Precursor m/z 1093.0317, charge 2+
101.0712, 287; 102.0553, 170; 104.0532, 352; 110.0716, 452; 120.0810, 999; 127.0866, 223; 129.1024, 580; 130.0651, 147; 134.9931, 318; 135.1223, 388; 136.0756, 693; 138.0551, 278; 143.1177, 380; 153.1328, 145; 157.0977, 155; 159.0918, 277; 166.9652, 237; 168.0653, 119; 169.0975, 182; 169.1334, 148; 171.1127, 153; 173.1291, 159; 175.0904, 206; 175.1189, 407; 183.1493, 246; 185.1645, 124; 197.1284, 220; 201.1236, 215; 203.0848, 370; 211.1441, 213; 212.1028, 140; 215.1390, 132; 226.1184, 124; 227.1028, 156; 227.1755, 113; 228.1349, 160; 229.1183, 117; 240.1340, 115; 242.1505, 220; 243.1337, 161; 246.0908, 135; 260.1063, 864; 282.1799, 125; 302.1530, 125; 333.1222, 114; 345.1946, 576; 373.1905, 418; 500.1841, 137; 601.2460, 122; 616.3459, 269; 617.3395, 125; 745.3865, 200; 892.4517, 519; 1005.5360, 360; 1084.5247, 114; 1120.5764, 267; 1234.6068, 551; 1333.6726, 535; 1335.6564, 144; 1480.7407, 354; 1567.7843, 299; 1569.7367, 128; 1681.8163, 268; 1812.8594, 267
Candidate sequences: {"AMGIMNSFVNDIFERIAGEA": 0.90}
PTMs: none; Elemental formula: C95H149N25O30S2; Calculated monoisotopic mass: 2184.0344 Da; Share of listed intensity explained: 53%; Measured neutral mass: 2184.049 Da
Marked peaks:
mz,ion
616.3459,y6
745.3865,y7
892.4517,y8
1005.5360,y9
1234.6068,y11
1333.6726,y12
1480.7407,y13
1567.7843,y14
1681.8163,y15
1812.8594,y16
203.0848,b2
260.1063,b3
373.1905,b4
601.2460,b6-NH3
175.0904,a2
345.1946,a4
143.1177,int(GI-CO)
171.1127,int(GI)
201.1236,int(DI-CO)
229.1183,int(DI)
242.1505,int(IAG)
246.0908,int(MN)
302.1530,int(MGI)
333.1222,int(MNS)
102.0553,Imm-E
104.0532,Imm-M
120.0810,Imm-F

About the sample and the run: Organism(s): Homo sapiens. Fragmentation: HCD.